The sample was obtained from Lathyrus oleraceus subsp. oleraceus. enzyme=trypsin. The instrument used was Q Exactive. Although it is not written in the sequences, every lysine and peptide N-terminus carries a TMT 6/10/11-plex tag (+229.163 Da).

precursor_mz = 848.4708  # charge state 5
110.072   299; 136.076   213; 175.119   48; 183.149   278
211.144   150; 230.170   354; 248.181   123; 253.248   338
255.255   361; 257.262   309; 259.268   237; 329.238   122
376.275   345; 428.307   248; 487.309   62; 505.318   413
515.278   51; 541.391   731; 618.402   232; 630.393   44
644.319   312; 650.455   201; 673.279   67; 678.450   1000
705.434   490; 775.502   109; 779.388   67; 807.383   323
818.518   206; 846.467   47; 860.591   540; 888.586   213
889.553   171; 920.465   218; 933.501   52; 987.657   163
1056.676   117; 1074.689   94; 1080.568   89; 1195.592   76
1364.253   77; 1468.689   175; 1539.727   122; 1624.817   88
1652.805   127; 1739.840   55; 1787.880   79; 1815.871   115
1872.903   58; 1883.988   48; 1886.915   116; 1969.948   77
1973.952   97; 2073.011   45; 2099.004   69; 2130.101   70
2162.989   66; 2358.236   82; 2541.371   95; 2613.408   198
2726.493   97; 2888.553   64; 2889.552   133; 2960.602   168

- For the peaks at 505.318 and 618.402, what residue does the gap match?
  The gap is 113.084, which matches leucine or isoleucine (L/I), residue mass 113.084.

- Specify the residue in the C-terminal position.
  Lysine, i.e. K.

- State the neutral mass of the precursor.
  With 1.00728 as the proton mass, (m/z − 1.00728) × 5 = 4237.318 Da.

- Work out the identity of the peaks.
  110.072: immonium H, 136.076: immonium Y, 183.149: internal PI-CO, 211.144: internal PI, 230.170: whole tag, 329.238: b1, 376.275: y1, 428.307: b2, 487.309: y2-H2O, 505.318: y2, 541.391: b3, 618.402: y3, 650.455: a4, 673.279: internal PPSEFD, 678.450: b4, 705.434: y4, 775.502: b5, 818.518: y5, 860.591: a6, 888.586: b6, 889.553: y6, 933.501: b15-H2O²⁺, 987.657: b7, 1056.676: b8-H2O, 1074.689: b8, 2613.408: b20, 2726.493: b21, 2889.552: b22, 2960.602: b23

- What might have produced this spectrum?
  - VVLHPIVSPPSEFDHEKGDALYAM[Oxidation]ELALSLEK (0.99)

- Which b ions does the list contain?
  b1, b2, b3, b4, b5, b6, b7, b8, b20, b21, b22 and b23.

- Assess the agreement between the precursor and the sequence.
  The expected m/z is 848.4663, making the error +5.3 ppm.